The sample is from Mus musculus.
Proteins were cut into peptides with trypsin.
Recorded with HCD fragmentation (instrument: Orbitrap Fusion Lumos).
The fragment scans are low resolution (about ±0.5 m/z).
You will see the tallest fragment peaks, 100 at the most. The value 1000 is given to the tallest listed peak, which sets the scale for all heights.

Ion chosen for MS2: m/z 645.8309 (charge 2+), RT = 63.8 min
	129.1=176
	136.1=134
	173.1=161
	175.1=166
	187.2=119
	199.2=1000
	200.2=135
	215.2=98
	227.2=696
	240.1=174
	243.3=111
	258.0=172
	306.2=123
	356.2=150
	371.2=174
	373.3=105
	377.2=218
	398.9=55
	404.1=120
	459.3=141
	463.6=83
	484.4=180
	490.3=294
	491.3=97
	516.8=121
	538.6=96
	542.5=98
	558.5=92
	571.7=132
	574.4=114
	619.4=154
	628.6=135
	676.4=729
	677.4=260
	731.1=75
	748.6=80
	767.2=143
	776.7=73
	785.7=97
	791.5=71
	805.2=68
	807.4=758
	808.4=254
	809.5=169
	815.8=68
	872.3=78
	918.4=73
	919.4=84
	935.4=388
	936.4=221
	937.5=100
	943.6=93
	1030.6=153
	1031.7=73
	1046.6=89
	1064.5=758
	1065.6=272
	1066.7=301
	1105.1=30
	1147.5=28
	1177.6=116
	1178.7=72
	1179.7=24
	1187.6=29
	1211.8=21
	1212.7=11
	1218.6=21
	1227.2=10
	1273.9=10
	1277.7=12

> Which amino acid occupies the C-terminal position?
Arginine, symbol R.

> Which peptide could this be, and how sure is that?
  LLEQMGELAMR [high, 99%]

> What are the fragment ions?
175.1 -> y(1), 199.2 -> a(2), 227.2 -> b(2), 306.2 -> y(2), 356.2 -> b(3), 377.2 -> y(3), 484.4 -> b(4), 490.3 -> y(4), 491.3 -> y(4) isotope, 619.4 -> y(5), 676.4 -> y(6), 677.4 -> y(6) isotope, 807.4 -> y(7), 808.4 -> y(7) isotope, 918.4 -> y(8)-NH3, 935.4 -> y(8), 936.4 -> y(8) isotope, 1064.5 -> y(9), 1065.6 -> y(9) isotope, 1177.6 -> y(10), 1178.7 -> y(10) isotope

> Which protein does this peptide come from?
Zinc finger BED domain-containing protein 3 (Zbed3, Q9D0L1), residues 123 to 133.

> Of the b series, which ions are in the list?
b2, b3 and b4.

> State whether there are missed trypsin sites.
There are none.